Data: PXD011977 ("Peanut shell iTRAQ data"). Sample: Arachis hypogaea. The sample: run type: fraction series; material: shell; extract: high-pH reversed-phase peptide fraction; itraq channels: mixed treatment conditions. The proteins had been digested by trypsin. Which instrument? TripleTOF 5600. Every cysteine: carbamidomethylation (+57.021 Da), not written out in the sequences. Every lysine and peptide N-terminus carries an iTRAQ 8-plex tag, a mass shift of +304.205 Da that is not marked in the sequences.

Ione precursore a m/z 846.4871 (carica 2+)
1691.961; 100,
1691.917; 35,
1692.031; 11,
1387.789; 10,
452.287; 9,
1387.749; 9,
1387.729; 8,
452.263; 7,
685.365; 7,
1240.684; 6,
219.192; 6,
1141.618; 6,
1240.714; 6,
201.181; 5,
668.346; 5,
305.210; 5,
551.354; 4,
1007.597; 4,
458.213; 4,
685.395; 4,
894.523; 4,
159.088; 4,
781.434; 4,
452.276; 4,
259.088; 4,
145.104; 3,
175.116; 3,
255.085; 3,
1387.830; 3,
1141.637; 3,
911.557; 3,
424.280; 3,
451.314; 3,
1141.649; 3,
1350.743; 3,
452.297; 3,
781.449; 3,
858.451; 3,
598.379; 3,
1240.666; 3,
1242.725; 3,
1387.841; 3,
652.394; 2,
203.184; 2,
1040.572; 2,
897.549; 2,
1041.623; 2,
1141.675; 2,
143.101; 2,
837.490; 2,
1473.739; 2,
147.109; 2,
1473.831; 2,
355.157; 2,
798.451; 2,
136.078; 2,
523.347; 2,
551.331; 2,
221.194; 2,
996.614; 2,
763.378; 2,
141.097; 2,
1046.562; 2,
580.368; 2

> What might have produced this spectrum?
FVTEILPIWNR
Estimated confidence: confident, 99%

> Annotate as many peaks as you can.
Imm-W = 159.09, y1 = 175.12, cleaved tag = 305.21, a1 = 424.28, b1 = 452.28, y3-NH3 = 458.21, a2 = 523.35, b2 = 551.35, b3 = 652.39, y5-NH3 = 668.35, y5 = 685.37, b4 = 781.43, y6 = 798.45, parent-H2O²⁺ = 837.49, b5 = 894.52, y7 = 911.56, b6 = 1007.60, y8 = 1040.57, y9 = 1141.64, y10 = 1240.71, parent = 1691.96